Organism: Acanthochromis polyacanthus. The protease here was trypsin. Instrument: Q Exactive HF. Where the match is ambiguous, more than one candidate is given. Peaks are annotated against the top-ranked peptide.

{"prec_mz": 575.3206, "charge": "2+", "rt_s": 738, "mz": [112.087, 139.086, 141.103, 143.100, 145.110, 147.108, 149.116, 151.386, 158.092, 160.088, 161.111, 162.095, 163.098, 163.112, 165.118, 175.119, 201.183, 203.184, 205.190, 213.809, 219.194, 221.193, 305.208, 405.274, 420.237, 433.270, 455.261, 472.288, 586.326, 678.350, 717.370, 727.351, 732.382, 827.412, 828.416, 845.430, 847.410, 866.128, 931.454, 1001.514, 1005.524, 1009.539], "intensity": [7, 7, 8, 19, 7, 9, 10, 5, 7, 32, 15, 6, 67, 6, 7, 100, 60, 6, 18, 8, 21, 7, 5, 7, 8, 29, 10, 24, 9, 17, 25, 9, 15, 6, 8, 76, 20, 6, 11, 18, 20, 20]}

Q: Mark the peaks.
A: {"Imm-R-NH3": 112.087, "y1-NH3": 158.092, "y1": 175.119, "a1": 405.274, "b1": 433.270, "y4-NH3": 455.261, "y4": 472.288, "y5": 586.326, "b3": 678.350, "y6": 717.370}

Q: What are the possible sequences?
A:
1) [iTRAQ8plex]-QMNPSIR 95%